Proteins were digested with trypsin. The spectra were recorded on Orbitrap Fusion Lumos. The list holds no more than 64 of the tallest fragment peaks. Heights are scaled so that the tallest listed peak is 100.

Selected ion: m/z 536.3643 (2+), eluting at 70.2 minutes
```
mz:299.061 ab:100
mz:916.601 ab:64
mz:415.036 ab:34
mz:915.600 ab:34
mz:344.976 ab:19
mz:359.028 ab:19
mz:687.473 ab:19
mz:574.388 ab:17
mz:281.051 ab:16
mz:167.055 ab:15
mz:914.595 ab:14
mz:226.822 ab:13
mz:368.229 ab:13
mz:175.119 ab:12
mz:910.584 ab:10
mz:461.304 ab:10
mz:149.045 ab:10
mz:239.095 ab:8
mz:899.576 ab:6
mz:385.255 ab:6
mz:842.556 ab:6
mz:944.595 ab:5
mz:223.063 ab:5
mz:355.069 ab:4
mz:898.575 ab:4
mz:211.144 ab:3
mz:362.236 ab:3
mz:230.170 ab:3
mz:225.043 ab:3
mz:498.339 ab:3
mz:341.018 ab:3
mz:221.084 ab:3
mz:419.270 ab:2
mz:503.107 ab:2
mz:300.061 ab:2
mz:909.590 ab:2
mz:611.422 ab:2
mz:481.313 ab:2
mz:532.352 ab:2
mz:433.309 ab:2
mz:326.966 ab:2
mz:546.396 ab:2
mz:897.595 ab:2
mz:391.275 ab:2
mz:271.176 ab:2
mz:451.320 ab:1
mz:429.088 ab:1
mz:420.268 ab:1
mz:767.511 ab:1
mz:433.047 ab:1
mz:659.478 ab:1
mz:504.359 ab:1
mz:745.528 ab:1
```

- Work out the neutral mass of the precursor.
  Mass (neutral) 1070.714 Da, computed as (m/z − 1.00728) × 2.

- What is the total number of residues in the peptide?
  A total of 7 residues.

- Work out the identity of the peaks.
  175.119,y1 +R
385.255,y3 +PL
498.339,y4 +L
611.422,y5 +I
362.236,b1 +(tmtpro)-G
461.304,b2 +V
574.388,b3 +I
687.473,b4 +L
271.176,y2-NH3
368.229,y3-NH3
481.313,y4-NH3
433.309,a2
546.396,a3
659.478,a4

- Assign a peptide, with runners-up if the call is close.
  {"(tmtpro)-GVILPLR": 0.99}

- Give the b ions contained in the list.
  b1, b2, b3 and b4.